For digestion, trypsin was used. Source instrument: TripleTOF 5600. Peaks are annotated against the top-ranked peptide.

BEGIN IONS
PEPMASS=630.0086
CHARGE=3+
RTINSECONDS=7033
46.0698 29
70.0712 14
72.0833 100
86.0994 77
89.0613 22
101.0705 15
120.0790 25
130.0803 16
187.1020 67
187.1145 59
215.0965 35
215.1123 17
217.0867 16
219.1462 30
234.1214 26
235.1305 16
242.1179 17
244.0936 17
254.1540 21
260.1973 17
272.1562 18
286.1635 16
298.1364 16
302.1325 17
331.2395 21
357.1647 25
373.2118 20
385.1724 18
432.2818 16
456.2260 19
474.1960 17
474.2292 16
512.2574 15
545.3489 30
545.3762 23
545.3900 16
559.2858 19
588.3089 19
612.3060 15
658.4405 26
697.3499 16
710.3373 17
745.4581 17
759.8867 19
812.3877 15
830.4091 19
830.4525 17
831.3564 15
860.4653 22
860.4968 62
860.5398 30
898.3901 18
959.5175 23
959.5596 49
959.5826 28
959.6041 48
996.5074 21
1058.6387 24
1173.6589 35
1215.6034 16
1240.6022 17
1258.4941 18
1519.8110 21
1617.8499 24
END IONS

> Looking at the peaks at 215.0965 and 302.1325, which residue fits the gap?
The separation is 87.0360, consistent with serine (S) at residue mass 87.0320.

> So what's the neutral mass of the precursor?
1887.004 Da, found by subtracting 1.00728 from the m/z and multiplying the difference by 3.

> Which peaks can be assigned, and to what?
immonium V = 72.0833 | a2 = 187.1020 | y8 = 860.4968 | y11 = 1173.6589 | b2 = 215.0965 | y9 = 959.5826 | y6 = 658.4405 | y10 = 1058.6387 | y5 = 545.3762 | y3 = 331.2395 | int. STAL = 373.2118 | b8 = 830.4091 | b5-H2O = 456.2260 | b4-H2O = 385.1724 | b3 = 302.1325 | y2 = 260.1973 | y7 = 745.4581 | b5 = 474.2292 | y4 = 432.2818 | b7-H2O = 697.3499 | b8-H2O = 812.3877 | immonium Q = 101.0705

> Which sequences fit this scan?
DVSTALQDVVDSIITAIK (firm)